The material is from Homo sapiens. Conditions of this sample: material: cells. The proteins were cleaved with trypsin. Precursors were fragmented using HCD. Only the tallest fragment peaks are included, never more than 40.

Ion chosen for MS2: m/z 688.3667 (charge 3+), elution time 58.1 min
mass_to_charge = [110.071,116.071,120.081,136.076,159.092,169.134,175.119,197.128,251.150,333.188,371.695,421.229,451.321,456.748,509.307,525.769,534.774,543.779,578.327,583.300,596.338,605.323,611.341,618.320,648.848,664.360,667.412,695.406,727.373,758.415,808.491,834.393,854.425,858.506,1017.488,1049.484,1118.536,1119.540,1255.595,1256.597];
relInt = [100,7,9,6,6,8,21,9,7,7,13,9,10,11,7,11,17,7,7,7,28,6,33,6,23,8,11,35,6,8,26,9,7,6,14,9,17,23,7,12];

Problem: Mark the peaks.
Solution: 110.071 -> imm H, 120.081 -> imm F, 136.076 -> imm Y, 159.092 -> imm W, 175.119 -> y1, 251.150 -> LH internal, 509.307 -> b2, 578.327 -> b3-H2O, 596.338 -> b3, 611.341 -> y4, 667.412 -> a4, 695.406 -> b4, 808.491 -> b5, 854.425 -> y6, 1017.488 -> y7, 1118.536 -> y8, 1119.540 -> y8 13C, 1255.595 -> y9

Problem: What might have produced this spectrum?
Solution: [TMTpro]-GFSVLHTYQDHLWR (prob. 99%)

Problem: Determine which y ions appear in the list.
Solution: y1, y4, y6, y7, y8 and y9.

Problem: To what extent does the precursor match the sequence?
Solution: m/z (calc) = 688.3643; error = +3.6 ppm.

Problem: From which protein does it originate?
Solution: Eukaryotic translation initiation factor 2D (EIF2D, P41214), residues 165 to 178.

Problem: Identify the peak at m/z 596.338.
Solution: The peak at m/z 596.338 comes from b3, that is, the first 3 residues (GFS), charge 1+.